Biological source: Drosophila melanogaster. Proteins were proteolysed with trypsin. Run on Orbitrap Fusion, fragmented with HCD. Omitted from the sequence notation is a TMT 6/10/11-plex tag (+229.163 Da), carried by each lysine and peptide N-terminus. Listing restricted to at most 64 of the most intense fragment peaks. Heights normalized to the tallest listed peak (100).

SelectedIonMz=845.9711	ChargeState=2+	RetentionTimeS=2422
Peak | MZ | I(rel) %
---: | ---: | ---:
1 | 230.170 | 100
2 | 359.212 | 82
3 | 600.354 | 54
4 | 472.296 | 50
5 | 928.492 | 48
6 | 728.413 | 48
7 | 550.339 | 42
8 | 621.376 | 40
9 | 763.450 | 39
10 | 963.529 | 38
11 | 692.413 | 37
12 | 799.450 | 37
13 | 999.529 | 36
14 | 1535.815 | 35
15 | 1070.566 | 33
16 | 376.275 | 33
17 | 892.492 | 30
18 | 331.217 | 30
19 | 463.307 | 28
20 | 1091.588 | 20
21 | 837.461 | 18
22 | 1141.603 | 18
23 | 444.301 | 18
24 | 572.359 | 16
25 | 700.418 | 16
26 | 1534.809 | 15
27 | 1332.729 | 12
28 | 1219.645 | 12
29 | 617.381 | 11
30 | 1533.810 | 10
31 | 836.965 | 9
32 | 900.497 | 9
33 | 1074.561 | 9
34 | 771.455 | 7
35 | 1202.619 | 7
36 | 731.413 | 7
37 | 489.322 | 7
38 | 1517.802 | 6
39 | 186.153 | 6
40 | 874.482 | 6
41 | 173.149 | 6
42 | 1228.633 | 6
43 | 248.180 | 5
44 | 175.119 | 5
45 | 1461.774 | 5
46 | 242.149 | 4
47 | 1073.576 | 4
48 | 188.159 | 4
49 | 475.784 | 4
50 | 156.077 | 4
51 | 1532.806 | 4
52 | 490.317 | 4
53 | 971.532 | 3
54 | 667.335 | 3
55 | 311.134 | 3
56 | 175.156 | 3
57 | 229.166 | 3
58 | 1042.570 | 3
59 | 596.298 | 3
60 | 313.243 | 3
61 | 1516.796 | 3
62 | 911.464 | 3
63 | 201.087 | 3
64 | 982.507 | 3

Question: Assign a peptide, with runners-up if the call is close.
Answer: ELQQAEAAASSK (confidence 0.99)

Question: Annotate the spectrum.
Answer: AE internal 201.087; cleaved tag 230.170; LQ internal 242.149; a1 331.217; b1 359.212; y1 376.275; a2 444.301; y2 463.307; b2 472.296; y3 550.339; a3 572.359; b3 600.354; y4 621.376; y5 692.413; a4 700.418; b4 728.413; y6 763.450; a5 771.455; b5 799.450; p-H2O²⁺ 836.965; p-NH3²⁺ 837.461; y7-H2O 874.482; y7 892.492; a6 900.497; b6-NH3 911.464; b6 928.492; y8 963.529; a7 971.532; b7-NH3 982.507; b7 999.529; a8 1042.570; b8 1070.566; y9-H2O 1073.576; y9-NH3 1074.561; y9 1091.588; b9 1141.603; y10-NH3 1202.619; y10 1219.645; b10 1228.633; y11 1332.729

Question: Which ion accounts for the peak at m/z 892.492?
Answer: Ion y7 is the peak at m/z 892.492: the last 7 residues (EAAASSK), charge 1+.

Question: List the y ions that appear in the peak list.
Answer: y1, y2, y3, y4, y5, y6, y7, y8, y9, y10 and y11.

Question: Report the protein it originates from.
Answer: Small ribosomal subunit protein uS15m (bonsai, Q8WTC1), residues 261 to 272.